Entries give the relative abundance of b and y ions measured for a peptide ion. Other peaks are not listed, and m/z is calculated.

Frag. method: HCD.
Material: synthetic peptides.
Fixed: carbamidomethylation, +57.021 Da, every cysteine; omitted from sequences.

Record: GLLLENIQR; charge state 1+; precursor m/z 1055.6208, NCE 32
171.113(0.041) (b2)
175.119(0.721) (y1)
284.197(0.555) (b3)
303.178(0.176) (y2)
397.281(0.190) (b4)
416.262(0.163) (y3)
526.324(0.180) (b5)
530.305(1.000) (y4)
640.366(0.268) (b6)
659.347(0.074) (y5)
753.451(0.273) (b7)
772.431(0.092) (y6)
885.515(0.088) (y7)

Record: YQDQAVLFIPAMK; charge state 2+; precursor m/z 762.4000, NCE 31
147.113(0.046) (y1)
278.153(0.118) (y2)
292.129(0.240) (b2)
349.190(0.034) (y3)
407.156(0.124) (b3)
446.243(1.000) (y4)
535.215(0.027) (b4)
559.326(0.148) (y10^2)
559.327(0.148) (y5)
606.252(0.046) (b5)
705.320(0.013) (b6)
706.396(0.125) (y6)
818.404(0.010) (b7)
819.480(0.268) (y7)
918.548(0.179) (y8)
965.473(0.026) (b8)
989.585(0.161) (y9)
1078.557(0.012) (b9)
1117.644(0.044) (y10)
1232.671(0.160) (y11)

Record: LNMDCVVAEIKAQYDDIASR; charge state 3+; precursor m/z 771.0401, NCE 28
175.119(0.045) (y1)
228.134(0.715) (b2)
333.188(0.066) (y3)
359.175(0.077) (b3)
446.272(0.122) (y4)
474.202(0.112) (b4)
561.299(0.066) (y5)
583.794(0.215) (y10^2)
634.232(0.050) (b5)
637.318(0.029) (b11^2)
640.336(0.223) (y11^2)
676.326(0.084) (y6)
704.857(0.123) (y12^2)
740.376(0.597) (y13^2)
789.910(0.784) (y14^2)
839.444(0.375) (y15^2)
919.459(0.506) (y16^2)
967.448(0.156) (y8)
976.973(0.823) (y17^2)
1038.485(0.267) (y9)
1042.493(1.000) (y18^2)
1099.514(0.337) (y19^2)
1166.580(0.115) (y10)

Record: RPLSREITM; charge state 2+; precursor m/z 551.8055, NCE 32
150.058(0.296) (y1)
251.106(0.311) (y2)
305.693(0.068) (b5^2)
370.214(0.240) (b6^2)
426.756(0.106) (b7^2)
473.755(0.137) (y8^2)
477.280(0.256) (b8^2)
736.366(0.060) (y6)
849.450(0.130) (y7)
946.503(1.000) (y8)

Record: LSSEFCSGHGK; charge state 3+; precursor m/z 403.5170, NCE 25
147.113(0.063) (y1)
201.123(0.221) (b2)
204.134(0.148) (y2)
243.127(0.024) (y5^2)
323.142(0.041) (y6^2)
341.193(0.042) (y3)
396.677(0.344) (y7^2)
398.215(0.110) (y4)
461.198(0.184) (y8^2)
485.247(0.372) (y5)
504.714(0.640) (y9^2)
548.230(1.000) (y10^2)
645.277(0.397) (y6)
792.346(0.544) (y7)
921.388(0.151) (y8)

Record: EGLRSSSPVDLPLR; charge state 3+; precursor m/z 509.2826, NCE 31
175.119(0.077) (y1)
193.132(0.050) (y3^2)
249.674(0.012) (y4^2)
288.203(0.021) (y2)
359.180(0.022) (b7^2)
385.256(0.482) (y3)
405.248(0.198) (y7^2)
407.706(0.099) (b8^2)
448.764(0.007) (y8^2)
456.257(0.008) (b4)
457.241(0.007) (b9^2)
498.340(0.371) (y4)
514.754(0.028) (b10^2)
543.289(0.006) (b5)
571.296(0.010) (b11^2)
613.367(1.000) (y5)
613.846(0.013) (y11^2)
630.321(0.032) (b6)
670.388(0.012) (y12^2)
698.899(0.038) (y13^2)
712.435(0.192) (y6)
717.353(0.538) (b7)
809.488(0.094) (y7)
896.520(0.010) (y8)
913.474(0.024) (b9)
1028.501(0.140) (b10)
1141.585(0.008) (b11)

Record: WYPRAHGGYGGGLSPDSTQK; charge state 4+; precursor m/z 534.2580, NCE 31
147.113(0.113) (y1)
275.171(0.050) (y2)
338.169(0.746) (y6^2)
350.150(0.070) (b2)
376.219(0.033) (y3)
381.685(0.159) (y7^2)
463.251(0.151) (y4)
544.757(0.044) (b9^2)
563.276(0.021) (y17^3)
573.267(0.077) (b10^2)
578.278(0.264) (y5)
601.778(0.121) (b11^2)
605.291(0.025) (y12^2)
630.289(1.000) (b12^2)
674.341(0.058) (b5)
675.331(0.723) (y6)
686.831(0.262) (b13^2)
730.347(0.065) (b14^2)
730.842(0.083) (y15^2)
762.363(0.152) (y7)
811.400(0.066) (b6)
925.443(0.026) (b8)
1259.570(0.034) (b12)

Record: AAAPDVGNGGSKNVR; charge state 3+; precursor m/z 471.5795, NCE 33
143.081(0.956) (b2)
175.119(0.105) (y1)
214.119(0.179) (b3)
258.666(0.008) (y4^2)
274.187(0.034) (y2)
302.182(0.011) (y5^2)
311.171(0.004) (b4)
330.693(0.016) (y6^2)
359.204(0.086) (y7^2)
388.230(0.121) (y3)
416.225(0.126) (y8^2)
444.736(0.589) (y9^2)
494.270(0.866) (y10^2)
513.254(0.010) (b12^2)
516.325(0.058) (y4)
525.267(0.005) (b6)
551.784(0.964) (y11^2)
582.288(0.008) (b7)
600.310(1.000) (y12^2)
603.357(0.057) (y5)
635.829(0.168) (y13^2)
660.379(0.106) (y6)
671.347(0.008) (y14^2)
717.400(0.252) (y7)
831.443(0.130) (y8)
888.465(0.415) (y9)
987.533(0.107) (y10)
1025.501(0.004) (b12)
1102.560(0.095) (y11)
1199.613(0.004) (y12)